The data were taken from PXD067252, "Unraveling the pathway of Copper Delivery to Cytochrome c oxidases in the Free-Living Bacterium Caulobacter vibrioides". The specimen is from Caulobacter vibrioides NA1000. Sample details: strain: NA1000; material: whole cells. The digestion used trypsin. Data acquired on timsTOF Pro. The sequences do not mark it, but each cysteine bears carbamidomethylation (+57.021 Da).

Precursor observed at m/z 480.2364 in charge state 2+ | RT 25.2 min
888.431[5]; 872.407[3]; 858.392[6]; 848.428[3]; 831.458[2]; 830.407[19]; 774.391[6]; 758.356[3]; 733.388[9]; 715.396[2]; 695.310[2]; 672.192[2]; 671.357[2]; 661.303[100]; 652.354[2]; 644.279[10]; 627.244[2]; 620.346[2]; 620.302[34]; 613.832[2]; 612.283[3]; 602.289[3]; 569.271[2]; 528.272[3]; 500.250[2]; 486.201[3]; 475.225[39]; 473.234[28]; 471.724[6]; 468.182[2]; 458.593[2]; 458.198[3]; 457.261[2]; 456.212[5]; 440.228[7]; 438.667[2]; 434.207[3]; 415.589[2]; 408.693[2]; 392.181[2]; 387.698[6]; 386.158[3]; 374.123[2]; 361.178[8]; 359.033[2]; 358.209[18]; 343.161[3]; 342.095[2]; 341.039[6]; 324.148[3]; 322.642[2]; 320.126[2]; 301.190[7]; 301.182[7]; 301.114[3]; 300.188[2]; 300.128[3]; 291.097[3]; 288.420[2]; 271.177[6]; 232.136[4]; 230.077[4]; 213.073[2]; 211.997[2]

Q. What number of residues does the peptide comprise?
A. Peptide length = 9 residues.

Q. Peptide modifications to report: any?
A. No reportable modification.

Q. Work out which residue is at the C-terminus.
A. Residue: arginine (R).

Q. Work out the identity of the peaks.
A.
y4: 475.225
y5: 661.303
y6: 774.391
y6^2: 387.698
y8: 888.431
y4-NH3: 458.198
y5-NH3: 644.279
y5-NH3^2: 322.642
precursor-NH3^2: 471.724
int NEG: 301.114

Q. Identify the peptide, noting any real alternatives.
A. AGGLWNEGR [0.99]

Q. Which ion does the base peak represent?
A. m/z 661.303 is assigned as y5, that is, the last 5 residues (WNEGR), charge 1+.

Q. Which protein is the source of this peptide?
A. Alpha-methylacyl-CoA racemase (CCNA_01917, A0A0H3C7Q8), residues 204 to 212.